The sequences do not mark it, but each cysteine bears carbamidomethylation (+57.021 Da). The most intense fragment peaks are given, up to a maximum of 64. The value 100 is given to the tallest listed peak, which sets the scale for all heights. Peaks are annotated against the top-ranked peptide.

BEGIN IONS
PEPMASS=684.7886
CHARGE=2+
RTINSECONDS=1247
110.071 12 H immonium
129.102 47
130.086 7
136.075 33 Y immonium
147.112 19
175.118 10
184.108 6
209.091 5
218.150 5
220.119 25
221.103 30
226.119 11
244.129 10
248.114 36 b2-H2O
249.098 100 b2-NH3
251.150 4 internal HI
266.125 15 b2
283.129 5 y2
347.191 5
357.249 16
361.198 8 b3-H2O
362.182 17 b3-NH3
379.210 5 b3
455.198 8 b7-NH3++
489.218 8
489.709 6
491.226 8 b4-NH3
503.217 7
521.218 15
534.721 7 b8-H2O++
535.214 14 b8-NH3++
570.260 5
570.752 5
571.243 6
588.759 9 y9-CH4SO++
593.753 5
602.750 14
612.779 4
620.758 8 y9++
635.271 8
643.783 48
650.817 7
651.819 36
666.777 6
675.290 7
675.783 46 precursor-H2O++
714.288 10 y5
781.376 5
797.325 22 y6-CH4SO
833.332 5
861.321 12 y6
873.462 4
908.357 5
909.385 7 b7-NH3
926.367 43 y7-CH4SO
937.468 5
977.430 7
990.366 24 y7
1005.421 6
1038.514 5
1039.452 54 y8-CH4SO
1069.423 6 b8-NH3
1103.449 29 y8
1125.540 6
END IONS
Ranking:
- QHIEM(ox)RDCYT | high
Chemical formula: C55H85N17O20S2
Calculated monoisotopic mass: 1367.5598 Da
Explained intensity: 56%
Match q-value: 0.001
Measured neutral mass: 1367.563 Da
Peptide ends: one end was not made by the enzyme
Order taken from the database: R6-C8, Y9-T10

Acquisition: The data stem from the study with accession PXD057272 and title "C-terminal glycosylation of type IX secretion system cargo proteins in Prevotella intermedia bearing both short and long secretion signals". The sample analysed here came from Prevotella intermedia ATCC 25611 = DSM 20706. Sample conditions: strain: ATCC 25611; medium: brain-heart infusion and tryptic soy broth with hemin, vitamin K and cysteine; time: 24 h growth. The peptides come from proteins digested with trypsin. For these measurements the instrument was Orbitrap Fusion Lumos.